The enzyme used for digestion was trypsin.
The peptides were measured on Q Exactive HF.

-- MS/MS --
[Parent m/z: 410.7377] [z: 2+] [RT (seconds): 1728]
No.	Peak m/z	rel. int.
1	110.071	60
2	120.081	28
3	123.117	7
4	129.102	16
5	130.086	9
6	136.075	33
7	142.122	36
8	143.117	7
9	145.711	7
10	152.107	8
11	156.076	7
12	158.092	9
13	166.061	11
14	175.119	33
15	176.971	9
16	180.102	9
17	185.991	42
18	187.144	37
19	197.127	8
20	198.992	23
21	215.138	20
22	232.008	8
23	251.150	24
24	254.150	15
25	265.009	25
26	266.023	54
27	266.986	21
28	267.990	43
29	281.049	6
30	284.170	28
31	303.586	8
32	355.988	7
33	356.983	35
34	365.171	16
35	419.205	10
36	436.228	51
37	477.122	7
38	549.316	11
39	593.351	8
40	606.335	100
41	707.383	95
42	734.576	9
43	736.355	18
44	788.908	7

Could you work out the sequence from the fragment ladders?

The neutral mass calculated from the precursor m/z 410.7377 and charge 2+ is 819.461 Da.

y series (read from the C-terminus; start 19.018, water plus a proton):
y1 175.119: +156.101 = R
y? 436.228: +261.109 = perhaps F + N (order unknown)
y? 549.316: +113.088 = L/I
y? 606.335: +57.019 = G
y? 707.383: +101.048 = T
MH+ minus the last y ion: 113.09 = L/I

Reading, N- to C-terminus: LTGL[261.109]R (unresolved stretches are given as masses). L = Leu or Ile.

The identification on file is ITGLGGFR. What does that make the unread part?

261.109 = GGF (calculated 261.111)
The whole peptide comes to 819.460 Da, against 819.461 measured.

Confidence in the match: confident, 99%
Assignments:
m/z 120.081: F immonium
m/z 158.092: y1-NH3
m/z 175.119: y1
m/z 187.144: a2
m/z 197.127: b2-H2O
m/z 215.138: b2
m/z 254.150: b3-H2O
m/z 419.205: y4-NH3
m/z 436.228: y4
m/z 549.316: y5
m/z 606.335: y6
m/z 707.383: y7